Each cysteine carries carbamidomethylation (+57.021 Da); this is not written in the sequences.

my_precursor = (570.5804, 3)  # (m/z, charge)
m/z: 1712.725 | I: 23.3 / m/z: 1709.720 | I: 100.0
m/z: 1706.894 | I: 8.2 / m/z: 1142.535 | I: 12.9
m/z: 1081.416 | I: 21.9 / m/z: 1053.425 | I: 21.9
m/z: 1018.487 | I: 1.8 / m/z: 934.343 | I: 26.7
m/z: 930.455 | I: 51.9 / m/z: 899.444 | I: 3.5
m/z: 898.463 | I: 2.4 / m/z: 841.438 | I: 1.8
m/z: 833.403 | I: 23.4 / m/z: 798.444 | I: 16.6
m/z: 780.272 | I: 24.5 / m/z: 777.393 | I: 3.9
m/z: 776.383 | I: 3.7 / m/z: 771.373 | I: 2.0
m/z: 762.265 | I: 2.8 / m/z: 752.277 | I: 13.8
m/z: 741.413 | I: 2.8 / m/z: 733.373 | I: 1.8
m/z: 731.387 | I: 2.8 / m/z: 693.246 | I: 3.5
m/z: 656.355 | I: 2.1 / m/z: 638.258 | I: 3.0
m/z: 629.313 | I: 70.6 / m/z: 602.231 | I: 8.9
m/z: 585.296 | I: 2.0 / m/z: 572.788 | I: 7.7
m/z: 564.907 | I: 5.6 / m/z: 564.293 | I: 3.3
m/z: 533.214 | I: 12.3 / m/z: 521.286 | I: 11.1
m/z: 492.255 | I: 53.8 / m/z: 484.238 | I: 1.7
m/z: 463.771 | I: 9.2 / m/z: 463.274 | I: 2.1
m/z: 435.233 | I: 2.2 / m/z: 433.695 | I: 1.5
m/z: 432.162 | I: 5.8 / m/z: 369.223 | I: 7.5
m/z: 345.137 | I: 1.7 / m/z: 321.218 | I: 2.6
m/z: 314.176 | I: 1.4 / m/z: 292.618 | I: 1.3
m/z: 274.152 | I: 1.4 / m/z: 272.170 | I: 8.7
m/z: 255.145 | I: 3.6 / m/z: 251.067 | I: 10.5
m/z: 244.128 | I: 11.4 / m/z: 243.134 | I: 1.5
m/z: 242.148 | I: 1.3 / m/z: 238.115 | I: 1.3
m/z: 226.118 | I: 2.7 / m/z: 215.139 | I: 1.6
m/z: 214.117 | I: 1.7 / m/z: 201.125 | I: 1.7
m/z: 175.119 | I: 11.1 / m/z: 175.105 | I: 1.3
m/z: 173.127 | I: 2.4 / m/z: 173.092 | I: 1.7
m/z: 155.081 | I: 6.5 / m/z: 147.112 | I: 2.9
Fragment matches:
ion	m/z
y(1)+ +R	175.119
y(2)+ +P	272.170
y(3)+ +Y	435.233
y(4)+ +G	492.255
y(5)+ +H	629.313
y(6)+ +F	776.383
y(7)+ +G	833.403
y(8)+ +P	930.455
b(3)+ +RCD	432.162
b(4)+ +T	533.214
b(5)+ +C	693.246
b(6)+ +S	780.272
b(8)+ +PG	934.343
b(9)+ +F	1081.416
b(11)++ +HG	638.258
y(2)-NH3+	255.145
y(4)-NH3++	238.115
b(6)-H2O+	762.265
a(6)+	752.277
a(9)+	1053.425
parent-NH3+++	564.907
parent+	1709.720
int. PG	155.081
Top candidate: RCDTCSPGFHGYPR
Confidence in the match: confident
Molecular formula: C71H104N24O22S2 | Calculated monoisotopic mass: 1708.7198 Da | Cleavages seen: 11 of 13 | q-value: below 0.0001 | Measured neutral mass: 1708.719 Da | Order taken from the database: R1-D3

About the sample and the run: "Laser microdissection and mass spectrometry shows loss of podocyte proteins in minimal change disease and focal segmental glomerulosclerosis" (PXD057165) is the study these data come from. This one is from Homo sapiens. Sample conditions: material: kidney glomeruli (laser-microdissected, FFPE biopsy); clinical group: membranous nephropathy. The protease used was trypsin. The mass spectrometer used for acquisition was Q Exactive.